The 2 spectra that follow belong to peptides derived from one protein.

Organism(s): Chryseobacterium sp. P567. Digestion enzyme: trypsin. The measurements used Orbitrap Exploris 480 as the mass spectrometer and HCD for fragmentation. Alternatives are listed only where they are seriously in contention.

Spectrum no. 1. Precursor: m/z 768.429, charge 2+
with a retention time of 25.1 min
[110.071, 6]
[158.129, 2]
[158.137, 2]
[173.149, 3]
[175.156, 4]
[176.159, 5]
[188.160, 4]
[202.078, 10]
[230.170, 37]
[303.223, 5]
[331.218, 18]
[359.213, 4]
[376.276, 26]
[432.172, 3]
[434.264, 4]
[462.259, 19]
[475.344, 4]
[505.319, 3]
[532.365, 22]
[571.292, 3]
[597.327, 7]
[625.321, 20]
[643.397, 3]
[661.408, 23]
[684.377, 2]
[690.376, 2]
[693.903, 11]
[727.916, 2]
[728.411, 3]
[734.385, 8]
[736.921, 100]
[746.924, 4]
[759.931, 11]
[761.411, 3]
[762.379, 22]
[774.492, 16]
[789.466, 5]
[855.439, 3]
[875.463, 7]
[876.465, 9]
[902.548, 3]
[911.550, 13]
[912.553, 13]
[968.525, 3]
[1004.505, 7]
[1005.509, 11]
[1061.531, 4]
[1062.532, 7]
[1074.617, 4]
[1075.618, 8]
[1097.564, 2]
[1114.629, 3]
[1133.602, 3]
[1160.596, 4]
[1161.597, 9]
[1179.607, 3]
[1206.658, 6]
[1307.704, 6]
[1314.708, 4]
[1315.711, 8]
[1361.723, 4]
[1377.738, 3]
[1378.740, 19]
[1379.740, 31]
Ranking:
1) [+229.1629]-TMYHIEGVK[+229.1629] (confidence 90%)
Peak labels:
ion	m/z
imm(H)	110.071
whole tag	230.170
a1	303.223
b1	331.218
y1	376.276
MYH internal	432.172
a2	434.264
b2	462.259
y2	475.344
y3	532.365
a3	597.327
b3	625.321
y4-H2O	643.397
y4	661.408
a4	734.385
b4	762.379
y5	774.492
b5	875.463
y6	911.550
y6 13C	912.553
b6	1004.505
b7	1061.531
y7	1074.617
b8	1160.596

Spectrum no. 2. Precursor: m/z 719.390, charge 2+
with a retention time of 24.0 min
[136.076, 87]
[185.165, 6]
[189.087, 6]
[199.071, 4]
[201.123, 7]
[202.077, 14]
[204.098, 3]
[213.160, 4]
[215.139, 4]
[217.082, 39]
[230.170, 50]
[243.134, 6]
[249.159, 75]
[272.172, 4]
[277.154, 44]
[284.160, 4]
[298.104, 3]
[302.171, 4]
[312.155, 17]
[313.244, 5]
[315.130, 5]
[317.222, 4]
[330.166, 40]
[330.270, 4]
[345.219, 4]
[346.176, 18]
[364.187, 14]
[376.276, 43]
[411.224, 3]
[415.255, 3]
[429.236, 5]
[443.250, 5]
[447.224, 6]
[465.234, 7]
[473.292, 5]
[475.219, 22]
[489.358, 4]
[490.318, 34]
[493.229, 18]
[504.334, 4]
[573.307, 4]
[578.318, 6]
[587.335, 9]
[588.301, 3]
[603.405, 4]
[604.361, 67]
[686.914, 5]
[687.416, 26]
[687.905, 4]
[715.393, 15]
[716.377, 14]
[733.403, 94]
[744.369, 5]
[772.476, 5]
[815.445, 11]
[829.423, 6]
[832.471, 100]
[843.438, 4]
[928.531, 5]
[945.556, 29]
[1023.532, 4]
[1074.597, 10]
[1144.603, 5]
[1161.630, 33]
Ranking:
1) YLSEIVENNK[+229.1629] (confidence 99%)
Peak labels:
ion	m/z
imm(Y)	136.076
IV-CO internal	185.165
SE-CO internal	189.087
SE-H2O internal	199.071
LS internal	201.123
IV internal	213.160
EI-CO internal	215.139
SE internal	217.082
whole tag	230.170
EI internal	243.134
a2	249.159
b2	277.154
LSE-H2O internal	312.155
LSE internal	330.166
b3-H2O	346.176
b3	364.187
y1	376.276
SEIV internal	429.236
LSEI internal	443.250
a4	465.234
y2-NH3	473.292
b4-H2O	475.219
y2	490.318
b4	493.229
y3-NH3	587.335
b5-H2O	588.301
y3	604.361
y4-H2O	715.393
y4-NH3	716.377
y4	733.403
y5-NH3	815.445
y5	832.471
y6-NH3	928.531
y6	945.556
y7	1074.597
y8-NH3	1144.603
y8	1161.630

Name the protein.
Fused isobutyryl-CoA mutase (icmF, A0A1Z3W583, Chryseobacterium indologenes).

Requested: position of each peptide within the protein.
YLSEIVENNK (432-441), TMYHIEGVK (456-464).

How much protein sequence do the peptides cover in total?
In residues: 19 of 1115, or 2%.